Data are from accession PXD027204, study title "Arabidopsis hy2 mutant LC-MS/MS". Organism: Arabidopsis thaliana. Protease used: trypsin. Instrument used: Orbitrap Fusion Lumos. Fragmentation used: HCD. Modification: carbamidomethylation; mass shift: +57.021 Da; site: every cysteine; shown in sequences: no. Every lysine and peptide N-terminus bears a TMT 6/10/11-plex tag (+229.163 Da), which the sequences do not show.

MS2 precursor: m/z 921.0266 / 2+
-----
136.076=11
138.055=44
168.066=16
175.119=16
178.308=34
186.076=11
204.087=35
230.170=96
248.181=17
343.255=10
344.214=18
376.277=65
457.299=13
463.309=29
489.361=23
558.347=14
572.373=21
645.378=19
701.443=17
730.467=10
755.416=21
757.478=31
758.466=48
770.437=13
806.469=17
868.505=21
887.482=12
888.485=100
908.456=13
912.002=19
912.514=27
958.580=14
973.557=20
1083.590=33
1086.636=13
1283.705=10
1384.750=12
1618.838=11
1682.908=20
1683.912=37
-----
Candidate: NLTSISQIYESK
Confidence in the match: very strong, 99%
Modified residues: only the fixed ones; Calculated monoisotopic mass: 1840.0348 Da; Share of listed intensity explained: 47%; Cleavages seen: 9 of 11
Fragment ions: imm Y = 136.076, tag ion = 230.170, b_1 = 344.214, y_1 = 376.277, b_2 = 457.299, y_2 = 463.309, b_3 = 558.347, b_4 = 645.378, a_5 = 730.467, y_4 = 755.416, b_5 = 758.466, y_5 = 868.505, parent-NH3++ = 912.514, b_7 = 973.557, y_7 = 1083.590, b_8 = 1086.636, y_9 = 1283.705, y_10 = 1384.750